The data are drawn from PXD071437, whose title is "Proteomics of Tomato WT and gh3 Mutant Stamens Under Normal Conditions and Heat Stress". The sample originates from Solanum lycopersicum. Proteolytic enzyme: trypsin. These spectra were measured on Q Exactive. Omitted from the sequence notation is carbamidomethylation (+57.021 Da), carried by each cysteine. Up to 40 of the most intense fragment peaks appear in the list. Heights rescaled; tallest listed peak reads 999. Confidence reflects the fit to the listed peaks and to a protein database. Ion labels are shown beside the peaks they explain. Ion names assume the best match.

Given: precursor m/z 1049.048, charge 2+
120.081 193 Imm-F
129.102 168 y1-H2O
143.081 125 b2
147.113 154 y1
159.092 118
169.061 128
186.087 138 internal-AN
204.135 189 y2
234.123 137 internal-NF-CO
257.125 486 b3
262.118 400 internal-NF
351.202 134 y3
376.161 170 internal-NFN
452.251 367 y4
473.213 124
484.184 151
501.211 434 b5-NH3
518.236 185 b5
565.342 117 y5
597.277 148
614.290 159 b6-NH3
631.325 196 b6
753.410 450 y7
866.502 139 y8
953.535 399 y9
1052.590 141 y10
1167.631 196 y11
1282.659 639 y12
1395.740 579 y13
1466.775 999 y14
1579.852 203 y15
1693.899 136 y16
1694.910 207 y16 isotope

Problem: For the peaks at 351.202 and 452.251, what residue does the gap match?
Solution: Difference 101.049, in line with threonine (T) (residue mass 101.048).

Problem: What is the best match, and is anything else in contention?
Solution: AANFNIALDDVSITSLTFGK (0.99)